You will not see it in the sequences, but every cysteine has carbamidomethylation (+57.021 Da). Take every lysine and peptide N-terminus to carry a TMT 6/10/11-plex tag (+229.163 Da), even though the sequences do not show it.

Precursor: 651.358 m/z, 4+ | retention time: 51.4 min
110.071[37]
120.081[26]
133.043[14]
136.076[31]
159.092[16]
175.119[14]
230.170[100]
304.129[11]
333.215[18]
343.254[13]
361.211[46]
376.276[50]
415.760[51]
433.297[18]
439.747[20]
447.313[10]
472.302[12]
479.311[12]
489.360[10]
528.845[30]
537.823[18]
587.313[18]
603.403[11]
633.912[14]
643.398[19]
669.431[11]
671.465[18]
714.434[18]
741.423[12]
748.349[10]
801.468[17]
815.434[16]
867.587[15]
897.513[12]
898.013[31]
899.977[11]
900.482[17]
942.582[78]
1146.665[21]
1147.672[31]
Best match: KGADIMYTGTLDCWRK [high]
Cleavages seen: 5 of 15 | From protein: ADP/ATP translocase 1 (Slc25a4, P48962) | Protein's organism: Mus musculus | Neutral mass: 2601.403 Da
Assigned peaks: 376.276 is y1 +K, 439.747 is y4++ +CWR, 415.760 is b4++, 472.302 is b5++ +I, 537.823 is b6++ +M, 133.043 is immonium C(cam), 136.076 is immonium Y, 159.092 is immonium W, 230.170 is cleaved tag

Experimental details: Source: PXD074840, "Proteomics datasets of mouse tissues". Organism: Mus musculus. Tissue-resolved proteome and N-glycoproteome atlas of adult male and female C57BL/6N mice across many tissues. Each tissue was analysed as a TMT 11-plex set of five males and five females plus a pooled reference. Experimental condition: strain: C57BL/6N; sex: male and female mixed in TMT set. Cleavage enzyme: trypsin. These are HCD spectra acquired on Orbitrap Exploris 240.